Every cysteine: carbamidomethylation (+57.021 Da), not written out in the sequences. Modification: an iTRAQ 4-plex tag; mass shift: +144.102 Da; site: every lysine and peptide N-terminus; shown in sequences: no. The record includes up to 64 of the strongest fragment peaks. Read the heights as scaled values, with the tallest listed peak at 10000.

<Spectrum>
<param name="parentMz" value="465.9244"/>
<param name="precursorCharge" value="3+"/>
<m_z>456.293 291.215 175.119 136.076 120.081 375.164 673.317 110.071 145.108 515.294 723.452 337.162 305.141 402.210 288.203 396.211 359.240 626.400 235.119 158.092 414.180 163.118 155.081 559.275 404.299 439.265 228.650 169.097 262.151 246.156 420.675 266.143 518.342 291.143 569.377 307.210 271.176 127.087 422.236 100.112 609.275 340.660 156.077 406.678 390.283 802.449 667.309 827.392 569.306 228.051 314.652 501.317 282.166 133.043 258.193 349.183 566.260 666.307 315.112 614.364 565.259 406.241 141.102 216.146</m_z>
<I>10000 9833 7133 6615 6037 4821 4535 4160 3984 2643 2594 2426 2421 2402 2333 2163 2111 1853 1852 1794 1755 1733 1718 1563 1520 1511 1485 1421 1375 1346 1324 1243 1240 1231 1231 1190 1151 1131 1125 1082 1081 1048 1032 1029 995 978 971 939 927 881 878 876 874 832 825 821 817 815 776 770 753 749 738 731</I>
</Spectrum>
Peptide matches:
* HNYNPGLPALR, secure, 99%
Intensity explained: 54%
Backbone bonds with an ion: 10 of 10
Species: Mus musculus
Precursor neutral mass: 1394.751 Da
Residues the ladder does not order: none
Assigned peaks: 456.293 [y4], 175.119 [y1], 136.076 [imm Y], 375.164 [internal YNP], 673.317 [b4], 110.071 [imm H], 145.108 [whole tag], 723.452 [y7], 337.162 [b4++], 288.203 [y2], 396.211 [b2], 359.240 [y3], 626.400 [y6], 158.092 [y1-NH3], 155.081 [internal PG], 559.275 [b3], 439.265 [y4-NH3], 228.650 [y4++], 169.097 [internal PA], 569.377 [y5], 271.176 [y2-NH3], 127.087 [internal PG-CO], 827.392 [b6], 282.166 [b1], 141.102 [internal PA-CO]

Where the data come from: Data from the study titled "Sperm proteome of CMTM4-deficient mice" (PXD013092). Origin (species): Mus musculus. Recorded for this sample: material: sperm; itraq mix: Cmtm4 knockout and wild type. The enzyme used for digestion was trypsin. The instrument used was Q Exactive.